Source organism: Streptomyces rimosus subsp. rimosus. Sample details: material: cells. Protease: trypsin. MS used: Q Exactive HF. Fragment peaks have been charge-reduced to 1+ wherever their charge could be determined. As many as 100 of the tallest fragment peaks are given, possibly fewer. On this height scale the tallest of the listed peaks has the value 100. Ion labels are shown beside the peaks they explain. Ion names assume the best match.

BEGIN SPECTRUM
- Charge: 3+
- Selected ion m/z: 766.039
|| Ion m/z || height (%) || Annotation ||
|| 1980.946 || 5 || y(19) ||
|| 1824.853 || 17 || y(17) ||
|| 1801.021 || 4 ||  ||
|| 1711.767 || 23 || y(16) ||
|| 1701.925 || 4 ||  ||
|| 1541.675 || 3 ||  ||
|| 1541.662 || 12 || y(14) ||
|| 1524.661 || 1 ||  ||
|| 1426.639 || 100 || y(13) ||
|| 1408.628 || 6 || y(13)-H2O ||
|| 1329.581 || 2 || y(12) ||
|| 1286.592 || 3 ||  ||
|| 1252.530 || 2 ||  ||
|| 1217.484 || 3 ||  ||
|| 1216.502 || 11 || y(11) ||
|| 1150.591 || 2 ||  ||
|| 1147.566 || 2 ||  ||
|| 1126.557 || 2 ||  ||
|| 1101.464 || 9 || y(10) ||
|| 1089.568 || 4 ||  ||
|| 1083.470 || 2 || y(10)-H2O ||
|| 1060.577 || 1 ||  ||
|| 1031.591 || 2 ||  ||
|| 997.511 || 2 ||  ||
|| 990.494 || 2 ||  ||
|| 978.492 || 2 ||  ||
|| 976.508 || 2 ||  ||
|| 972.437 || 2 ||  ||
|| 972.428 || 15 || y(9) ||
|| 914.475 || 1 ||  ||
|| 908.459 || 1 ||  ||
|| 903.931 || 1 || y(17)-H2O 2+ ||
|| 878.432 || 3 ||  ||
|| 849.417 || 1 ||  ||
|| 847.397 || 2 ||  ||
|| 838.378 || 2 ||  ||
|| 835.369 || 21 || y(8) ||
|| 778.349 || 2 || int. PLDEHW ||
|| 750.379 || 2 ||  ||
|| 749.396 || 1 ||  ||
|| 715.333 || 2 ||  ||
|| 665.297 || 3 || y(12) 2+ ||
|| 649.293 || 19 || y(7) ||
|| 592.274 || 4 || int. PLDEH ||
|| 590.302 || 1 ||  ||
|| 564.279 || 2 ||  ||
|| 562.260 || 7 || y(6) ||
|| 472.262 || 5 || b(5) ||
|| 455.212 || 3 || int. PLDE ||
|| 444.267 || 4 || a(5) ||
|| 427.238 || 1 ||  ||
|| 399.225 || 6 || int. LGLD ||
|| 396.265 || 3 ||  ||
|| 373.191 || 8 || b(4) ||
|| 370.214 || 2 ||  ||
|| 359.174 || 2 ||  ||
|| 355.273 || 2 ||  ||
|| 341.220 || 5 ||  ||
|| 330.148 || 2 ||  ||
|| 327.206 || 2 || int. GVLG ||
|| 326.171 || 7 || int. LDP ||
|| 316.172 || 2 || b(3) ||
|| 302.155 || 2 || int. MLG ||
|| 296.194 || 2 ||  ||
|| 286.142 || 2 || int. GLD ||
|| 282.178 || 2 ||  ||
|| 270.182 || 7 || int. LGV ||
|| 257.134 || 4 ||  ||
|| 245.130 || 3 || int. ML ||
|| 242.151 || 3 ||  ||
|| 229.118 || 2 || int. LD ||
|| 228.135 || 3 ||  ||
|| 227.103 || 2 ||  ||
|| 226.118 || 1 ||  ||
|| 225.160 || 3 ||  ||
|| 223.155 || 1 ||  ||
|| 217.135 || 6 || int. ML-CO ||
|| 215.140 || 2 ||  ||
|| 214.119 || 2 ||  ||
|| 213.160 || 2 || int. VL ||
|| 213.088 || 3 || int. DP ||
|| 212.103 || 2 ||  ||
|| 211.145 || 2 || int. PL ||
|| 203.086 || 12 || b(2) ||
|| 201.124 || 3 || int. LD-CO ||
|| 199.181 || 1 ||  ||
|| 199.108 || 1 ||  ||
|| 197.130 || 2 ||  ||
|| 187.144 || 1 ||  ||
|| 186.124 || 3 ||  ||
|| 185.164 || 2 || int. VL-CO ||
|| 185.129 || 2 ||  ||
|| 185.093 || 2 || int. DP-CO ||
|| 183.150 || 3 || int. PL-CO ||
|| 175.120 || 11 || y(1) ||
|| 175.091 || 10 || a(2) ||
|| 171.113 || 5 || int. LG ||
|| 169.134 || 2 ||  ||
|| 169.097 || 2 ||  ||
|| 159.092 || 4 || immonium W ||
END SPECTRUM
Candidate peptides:
1) AMLGVLGLDPLDEHWSGGGTDR: confident, 99%
PTMs: none
Formula: C99H154N28O33S
Monoisotopic mass: 2295.0954 Da
Backbone bonds with an ion: 15 of 21
From protein: Cysteine--tRNA ligase (cysS, A0ABY3Z0T8)
Position in protein: 386-407
Organism: Streptomyces rimosus
Observed mass: 2295.095 Da